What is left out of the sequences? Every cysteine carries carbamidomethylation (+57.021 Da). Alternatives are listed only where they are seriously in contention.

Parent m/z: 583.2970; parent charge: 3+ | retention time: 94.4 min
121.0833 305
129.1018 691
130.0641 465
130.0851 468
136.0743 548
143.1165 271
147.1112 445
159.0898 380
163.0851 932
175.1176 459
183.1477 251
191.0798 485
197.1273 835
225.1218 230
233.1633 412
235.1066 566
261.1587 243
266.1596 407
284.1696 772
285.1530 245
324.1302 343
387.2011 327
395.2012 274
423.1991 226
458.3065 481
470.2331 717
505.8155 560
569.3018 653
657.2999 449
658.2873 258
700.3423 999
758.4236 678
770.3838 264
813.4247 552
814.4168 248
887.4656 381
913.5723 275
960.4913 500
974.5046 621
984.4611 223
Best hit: QLDFNGLFLMVGEHK
ID confidence: 99%
Competing matches: none in contention
Mods: none | Calculated monoisotopic mass: 1746.8763 Da | Mass error: -4.1 ppm | Cleavages seen: 7 of 14 | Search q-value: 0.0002 | Protein: Metallo-beta-lactamase domain-containing protein (NITMOv2_1319, A0A0K2GAX6) | Neutral mass: 1746.869 Da | Order taken from the database: Q1-L7, G12-E13
Peak annotations:
121.0833 305 n/a
129.1018 691 y1-H2O
130.0641 465 n/a
130.0851 468 y1-NH3
136.0743 548 n/a
143.1165 271 n/a
147.1112 445 y1
159.0898 380 n/a
163.0851 932 n/a
175.1176 459 n/a
183.1477 251 n/a
191.0798 485 n/a
197.1273 835 n/a
225.1218 230 b2-NH3
233.1633 412 n/a
235.1066 566 n/a
261.1587 243 n/a
266.1596 407 y2-H2O
284.1696 772 y2
285.1530 245 y5(2+)
324.1302 343 internal GEH
387.2011 327 n/a
395.2012 274 y3-H2O
423.1991 226 internal VGEH
458.3065 481 n/a
470.2331 717 y4
505.8155 560 n/a
569.3018 653 y5
657.2999 449 b6-H2O
658.2873 258 n/a
700.3423 999 y6
758.4236 678 n/a
770.3838 264 b7-H2O
813.4247 552 y7
814.4168 248 n/a
887.4656 381 n/a
913.5723 275 n/a
960.4913 500 y8
974.5046 621 n/a
984.4611 223 n/a

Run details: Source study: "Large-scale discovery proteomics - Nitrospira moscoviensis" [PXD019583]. Species sampled: Nitrospira moscoviensis. Recorded for this sample: run type: fraction series; strain: M-1; genome: NZ_CP011801.1; material: cells; medium: NOB mineral salts medium with nitrite; setting: membrane bioreactor, steady state; extract: soluble protein fraction, high pH reversed-phase fractionated; fraction: high pH fraction 6. Cleavage enzyme: trypsin. Source instrument: Q Exactive.